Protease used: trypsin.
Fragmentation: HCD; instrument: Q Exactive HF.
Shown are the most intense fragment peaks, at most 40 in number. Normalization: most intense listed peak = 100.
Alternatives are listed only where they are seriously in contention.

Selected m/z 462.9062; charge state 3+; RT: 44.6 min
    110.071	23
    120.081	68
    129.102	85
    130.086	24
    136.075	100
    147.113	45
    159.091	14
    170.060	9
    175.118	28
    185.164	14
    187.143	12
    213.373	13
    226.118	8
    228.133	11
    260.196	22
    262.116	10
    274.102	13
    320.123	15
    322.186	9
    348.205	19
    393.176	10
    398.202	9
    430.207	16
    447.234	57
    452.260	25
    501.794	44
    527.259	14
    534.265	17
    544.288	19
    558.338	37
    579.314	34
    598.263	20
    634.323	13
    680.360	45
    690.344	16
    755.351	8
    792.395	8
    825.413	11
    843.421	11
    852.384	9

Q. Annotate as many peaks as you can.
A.
- 147.113: y1
- 260.196: y2
- 579.314: y5
- 680.360: y6
- 843.421: y7
- 447.234: b4
- 544.288: b5
- 129.102: y1-H2O
- 130.086: y1-NH3
- 825.413: y7-H2O
- 226.118: b2-NH3
- 430.207: b4-NH3
- 527.259: b5-NH3
- 262.116: internal NF
- 274.102: internal TDG
- 320.123: internal DGF
- 120.081: Imm-F
- 136.075: Imm-Y

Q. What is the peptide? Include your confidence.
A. KNFGPYTDGFIK
Reliability: confident
Runners-up: nothing close